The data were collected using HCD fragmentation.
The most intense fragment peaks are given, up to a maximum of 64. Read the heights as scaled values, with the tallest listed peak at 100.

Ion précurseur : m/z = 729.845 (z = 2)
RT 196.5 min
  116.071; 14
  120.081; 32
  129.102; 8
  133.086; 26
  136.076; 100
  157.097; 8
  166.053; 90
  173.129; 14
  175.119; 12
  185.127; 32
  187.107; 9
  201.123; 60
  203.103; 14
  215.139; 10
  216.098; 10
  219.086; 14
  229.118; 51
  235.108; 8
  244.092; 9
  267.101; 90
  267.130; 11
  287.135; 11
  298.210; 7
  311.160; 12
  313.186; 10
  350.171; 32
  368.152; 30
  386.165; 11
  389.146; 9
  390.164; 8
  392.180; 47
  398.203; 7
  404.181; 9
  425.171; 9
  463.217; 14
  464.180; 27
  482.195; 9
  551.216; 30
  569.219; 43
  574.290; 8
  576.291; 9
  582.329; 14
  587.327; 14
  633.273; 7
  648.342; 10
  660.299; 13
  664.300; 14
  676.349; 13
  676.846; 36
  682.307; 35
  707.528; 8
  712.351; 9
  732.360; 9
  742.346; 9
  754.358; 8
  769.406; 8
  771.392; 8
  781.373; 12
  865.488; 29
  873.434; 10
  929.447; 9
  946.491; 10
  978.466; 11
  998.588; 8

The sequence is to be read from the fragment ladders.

Taking the precursor at m/z 729.845 with its charge of 2+, we get a neutral mass of 1457.675 Da.

y-ion series, C-terminus onward, starting at 19.018 (water plus a proton):
y1 166.053: +147.035 = M(+15.99)
y2 267.101: +101.048 = T
y3 368.152: +101.051 = T
y4 425.171: +57.019 = G
y5 482.195: +57.024 = G
y6 569.219: +87.024 = S
y7 682.307: +113.088 = L/I
y8 781.373: +99.066 = V
Intact peptide (MH+) less the final y ion: 677.31 = a gap that this step does not resolve

b series, N-terminal residue first, counted from a proton (1.007):
b2 229.118: +228.111 = a gap that may be D + L/I, or E + V, or M + P (this step gives no order)
b3 392.180: +163.062 = Y
b4 463.217: +71.037 = A

From b 463.217, y 781.373 and the neutral mass: 215.10 = a gap that may be N + T, or Q + S (this step gives no order)

Putting the steps together: [228.111]YA[215.10]VLSGGTTM(ox). This is not a full sequence. L = Leu or Ile.

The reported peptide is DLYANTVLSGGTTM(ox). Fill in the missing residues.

DL accounts for the 228.111 gap (calc. 228.111).
NT accounts for the 215.10 gap (calc. 215.091).
The whole peptide comes to 1457.671 Da, against 1457.675 measured.

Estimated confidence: secure
Fragment annotation: 136.076 -> imm Y | 166.053 -> y1 | 267.101 -> y2 | 201.123 -> a2 | 229.118 -> b2 | 392.180 -> b3 | 569.219 -> y6 | 682.307 -> y7 | 368.152 -> y3 | 551.216 -> y6-H2O | 464.180 -> y5-H2O | 463.217 -> b4 | 203.103 -> y2-CH4SO | 664.300 -> y7-H2O | 660.299 -> b6-H2O | 781.373 -> y8 | 978.466 -> y10-H2O | 287.135 -> internal ANT | 216.098 -> internal NT | 873.434 -> b8-NH3 | 425.171 -> y4 | 482.195 -> y5 | 235.108 -> internal YA